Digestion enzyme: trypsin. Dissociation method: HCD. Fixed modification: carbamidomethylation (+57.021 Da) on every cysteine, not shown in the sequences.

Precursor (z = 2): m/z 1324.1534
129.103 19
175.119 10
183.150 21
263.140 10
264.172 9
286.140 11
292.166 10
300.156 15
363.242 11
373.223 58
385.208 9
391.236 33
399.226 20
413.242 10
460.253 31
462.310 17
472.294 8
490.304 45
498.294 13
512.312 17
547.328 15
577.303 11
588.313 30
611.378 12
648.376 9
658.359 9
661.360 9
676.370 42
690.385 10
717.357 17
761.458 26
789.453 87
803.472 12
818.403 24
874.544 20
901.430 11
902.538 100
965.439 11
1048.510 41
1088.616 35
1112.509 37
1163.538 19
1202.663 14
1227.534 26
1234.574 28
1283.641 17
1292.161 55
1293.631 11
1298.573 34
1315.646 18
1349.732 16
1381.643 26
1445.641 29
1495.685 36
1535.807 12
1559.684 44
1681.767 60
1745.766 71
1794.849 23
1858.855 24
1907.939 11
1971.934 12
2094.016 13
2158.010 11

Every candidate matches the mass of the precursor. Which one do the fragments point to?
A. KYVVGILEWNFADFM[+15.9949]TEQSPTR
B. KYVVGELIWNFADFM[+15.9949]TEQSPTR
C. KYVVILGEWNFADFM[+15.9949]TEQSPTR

B.

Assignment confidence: 99%
Peaks accounted for:
* 175.12 = y1
* 373.22 = y3
* 460.25 = y4
* 588.31 = y5
* 717.36 = y6
* 818.40 = y7
* 965.44 = y8
* 1112.51 = y9
* 1227.53 = y10
* 1298.57 = y11
* 1445.64 = y12
* 1559.68 = y13
* 1745.77 = y14
* 1858.86 = y15
* 1971.93 = y16
* 2158.01 = y18
* 292.17 = b2
* 391.24 = b3
* 490.30 = b4
* 547.33 = b5
* 676.37 = b6
* 789.45 = b7
* 902.54 = b8
* 1088.62 = b9
* 1202.66 = b10
* 1349.73 = b11
* 1535.81 = b13
* 1048.51 = y9-64
* 1163.54 = y10-64
* 1234.57 = y11-64
* 1381.64 = y12-64
* 1495.69 = y13-64
* 1681.77 = y14-64
* 1794.85 = y15-64
* 1907.94 = y16-64
* 472.29 = b4-18
* 658.36 = b6-18
* 264.17 = a2
* 363.24 = a3
* 462.31 = a4
* 648.38 = a6
* 761.46 = a7
* 874.54 = a8
* 1292.16 = p-64^2+
* 1315.65 = p-17^2+
* 263.14 = internal YV
* 286.14 = internal VGE
* 300.16 = internal GEL
* 385.21 = internal VVGE
* 399.23 = internal VGEL
* 413.24 = internal GELI